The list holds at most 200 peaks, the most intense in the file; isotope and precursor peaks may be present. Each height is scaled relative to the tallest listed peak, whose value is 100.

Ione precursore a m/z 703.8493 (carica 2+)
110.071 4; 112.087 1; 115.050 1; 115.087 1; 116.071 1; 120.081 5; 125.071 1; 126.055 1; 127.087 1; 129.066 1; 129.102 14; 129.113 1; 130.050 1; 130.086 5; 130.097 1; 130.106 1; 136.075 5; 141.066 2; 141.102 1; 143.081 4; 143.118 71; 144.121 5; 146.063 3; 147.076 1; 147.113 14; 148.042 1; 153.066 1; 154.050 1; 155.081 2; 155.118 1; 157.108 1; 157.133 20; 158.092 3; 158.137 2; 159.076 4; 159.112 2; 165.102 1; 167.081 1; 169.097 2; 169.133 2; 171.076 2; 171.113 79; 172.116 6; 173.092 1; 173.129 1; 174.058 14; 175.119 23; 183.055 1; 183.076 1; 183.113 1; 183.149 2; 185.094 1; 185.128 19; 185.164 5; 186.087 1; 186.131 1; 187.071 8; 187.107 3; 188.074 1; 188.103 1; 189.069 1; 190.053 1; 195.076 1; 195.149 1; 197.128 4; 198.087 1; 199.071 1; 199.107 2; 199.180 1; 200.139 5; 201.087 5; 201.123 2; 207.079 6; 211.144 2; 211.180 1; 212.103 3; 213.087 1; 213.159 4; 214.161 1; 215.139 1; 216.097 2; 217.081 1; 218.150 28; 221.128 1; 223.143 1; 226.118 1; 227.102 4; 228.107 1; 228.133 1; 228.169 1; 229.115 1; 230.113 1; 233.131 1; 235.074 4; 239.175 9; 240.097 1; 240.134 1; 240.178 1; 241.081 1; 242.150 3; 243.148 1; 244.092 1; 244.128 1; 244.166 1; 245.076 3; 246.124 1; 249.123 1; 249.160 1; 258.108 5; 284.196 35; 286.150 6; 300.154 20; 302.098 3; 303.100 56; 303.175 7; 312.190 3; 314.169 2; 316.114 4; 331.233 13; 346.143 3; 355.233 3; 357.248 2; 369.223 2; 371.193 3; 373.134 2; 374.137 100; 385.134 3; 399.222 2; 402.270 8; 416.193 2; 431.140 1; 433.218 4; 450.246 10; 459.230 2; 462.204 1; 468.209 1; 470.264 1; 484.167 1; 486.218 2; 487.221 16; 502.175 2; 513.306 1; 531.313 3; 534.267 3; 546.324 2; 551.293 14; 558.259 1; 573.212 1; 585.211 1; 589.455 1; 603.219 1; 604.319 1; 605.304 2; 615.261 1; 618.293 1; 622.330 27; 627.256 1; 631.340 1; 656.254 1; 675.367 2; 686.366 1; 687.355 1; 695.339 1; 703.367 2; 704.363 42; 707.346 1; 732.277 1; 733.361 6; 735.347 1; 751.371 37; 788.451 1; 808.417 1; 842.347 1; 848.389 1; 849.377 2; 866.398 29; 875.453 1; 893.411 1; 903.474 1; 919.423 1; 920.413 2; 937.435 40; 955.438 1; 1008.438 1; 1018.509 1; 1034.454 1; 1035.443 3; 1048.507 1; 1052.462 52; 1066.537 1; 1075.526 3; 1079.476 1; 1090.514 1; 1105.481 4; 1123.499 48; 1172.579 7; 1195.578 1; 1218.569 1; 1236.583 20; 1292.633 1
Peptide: AVLADADEATFQR, 99%
Modifications: none | Molecular formula: C60H95N17O22 | Bonds covered: 11 of 12 | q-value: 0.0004 | Order not fixed by the main ion series: A1-V2
Labelled peaks:
* 175.119 = y1
* 303.175 = y2
* 450.246 = y3
* 551.293 = y4
* 622.330 = y5
* 751.371 = y6
* 866.398 = y7
* 937.435 = y8
* 1052.462 = y9
* 1123.499 = y10
* 1236.583 = y11
* 171.113 = b2
* 284.196 = b3
* 355.233 = b4
* 470.264 = b5
* 157.108 = y1-H2O
* 158.092 = y1-NH3
* 286.150 = y2-NH3
* 433.218 = y3-NH3
* 534.267 = y4-NH3
* 604.319 = y5-H2O
* 605.304 = y5-NH3
* 733.361 = y6-H2O
* 848.389 = y7-H2O
* 849.377 = y7-NH3
* 919.423 = y8-H2O
* 920.413 = y8-NH3
* 1034.454 = y9-H2O
* 1035.443 = y9-NH3
* 1105.481 = y10-H2O
* 1218.569 = y11-H2O
* 143.118 = a2
* 695.339 = prec-NH3++
* 155.081 = int(AT-H2O)
* 157.133 = int(LA-CO)
* 159.076 = int(AD-CO)
* 173.092 = int(AT)
* 183.076 = int(EA-H2O)
* 185.128 = int(LA)
* 185.164 = int(VL-CO)
* 187.071 = int(AD)
* 201.087 = int(EA)
* 213.159 = int(VL)
* 217.081 = int(DE-CO)
* 221.128 = int(TF-CO)
* 245.076 = int(DE)
* 249.123 = int(TF)
* 258.108 = int(ADA)
* 300.154 = int(LAD)
* 302.098 = int(DAD)
* 316.114 = int(ADE)
* 371.193 = int(LADA)
* 373.134 = int(ADAD)
* 399.222 = int(VLAD)
* 431.140 = int(DADE)
* 112.087 = imm R-NH3
* 120.081 = imm F
* 129.113 = imm R
* 144.121 = a2 isotope
* 158.137 = int(LA-CO) isotope
* 172.116 = b2 isotope
* 186.131 = int(LA) isotope
* 188.074 = int(AD) isotope
* 214.161 = int(VL) isotope

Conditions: Organisms in this study: Spodoptera frugiperda and Trichoplusia ni. Experimental condition: strain: Sf21; material: cells; extract: tryptic peptides, high pH reversed-phase prefractionated; method: MaxQuant Andromeda peak list, HCD FTMS. Digestion: trypsin. Charge deconvolution was applied to those fragments whose charge was readable.